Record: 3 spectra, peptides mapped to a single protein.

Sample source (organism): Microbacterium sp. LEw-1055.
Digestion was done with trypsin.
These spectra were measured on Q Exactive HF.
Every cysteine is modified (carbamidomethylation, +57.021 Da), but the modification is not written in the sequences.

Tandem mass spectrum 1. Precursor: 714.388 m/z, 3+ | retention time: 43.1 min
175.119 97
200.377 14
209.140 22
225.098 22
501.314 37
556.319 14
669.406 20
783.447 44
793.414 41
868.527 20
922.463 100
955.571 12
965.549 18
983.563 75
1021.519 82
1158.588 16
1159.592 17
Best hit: QRGITINISHVEYETPKR
Probability: 98%
What each peak is:
  175.119 y1 +R
  501.314 y4 +TPK
  793.414 y6 +YE
  922.463 y7 +E
  1021.519 y8 +V
  1158.588 y9 +H
  556.319 b5
  669.406 b6 +I
  783.447 b7 +N
  983.563 b9 +IS
  965.549 b9-H2O
  955.571 a9
  225.098 SH internal
  1159.592 y9 M+1

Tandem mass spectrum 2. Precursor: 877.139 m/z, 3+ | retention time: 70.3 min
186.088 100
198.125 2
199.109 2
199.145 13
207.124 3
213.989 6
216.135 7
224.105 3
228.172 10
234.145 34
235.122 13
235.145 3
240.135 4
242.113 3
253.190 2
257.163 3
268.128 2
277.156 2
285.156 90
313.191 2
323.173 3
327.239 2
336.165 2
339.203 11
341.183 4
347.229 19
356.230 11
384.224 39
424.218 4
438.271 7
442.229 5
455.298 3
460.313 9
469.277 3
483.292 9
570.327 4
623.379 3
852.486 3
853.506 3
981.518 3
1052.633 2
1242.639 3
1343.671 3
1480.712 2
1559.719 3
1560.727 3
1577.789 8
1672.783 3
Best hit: GQVVVKPGSVTPHTNFEGTAYILSK
Probability: 99%
What each peak is:
  234.145 y2 +SK
  347.229 y3 +L
  460.313 y4 +I
  623.379 y5 +Y
  981.518 y9
  1242.639 y11 +NF
  1343.671 y12 +T
  1577.789 y14 +PH
  186.088 b2 +GQ
  285.156 b3 +V
  384.224 b4 +V
  483.292 b5 +V
  852.486 b9
  216.135 y2-H2O
  268.128 b3-NH3
  257.163 a3
  356.230 a4
  455.298 a5
  199.109 TP internal
  199.145 VV internal
  224.105 PGS-H2O internal
  228.172 VK internal
  242.113 PGS internal
  277.156 YI internal
  327.239 VVK internal
  336.165 TPH internal
  341.183 PGSV internal
  442.229 PGSVT internal

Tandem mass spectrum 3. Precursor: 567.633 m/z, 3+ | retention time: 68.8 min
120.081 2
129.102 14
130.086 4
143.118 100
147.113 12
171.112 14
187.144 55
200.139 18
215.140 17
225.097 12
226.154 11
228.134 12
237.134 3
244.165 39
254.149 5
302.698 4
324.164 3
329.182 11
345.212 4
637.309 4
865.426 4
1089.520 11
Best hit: GITINISHVEYETPK
Probability: 99%
What each peak is:
  147.113 y1 +K
  244.165 y2 +P
  345.212 y3 +T
  865.426 y7
  1089.520 y9 +SH
  171.112 b2 +GI
  129.102 y1-H2O
  130.086 y1-NH3
  226.154 y2-H2O
  254.149 b3-H2O
  143.118 a2
  187.144 IT-CO internal
  200.139 IN-CO internal
  215.140 IT internal
  225.097 SH internal
  228.134 IN internal
  237.134 HV internal
  324.164 SHV internal
  329.182 TIN internal

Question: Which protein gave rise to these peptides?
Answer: Elongation factor Tu (tuf, A0A147F023, Microbacterium testaceum).

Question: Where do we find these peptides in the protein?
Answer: QRGITINISHVEYETPKR (61-78), GITINISHVEYETPK (63-77), GQVVVKPGSVTPHTNFEGTAYILSK (293-317).

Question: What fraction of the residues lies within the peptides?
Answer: 43 of 397 amino acid residues (11%).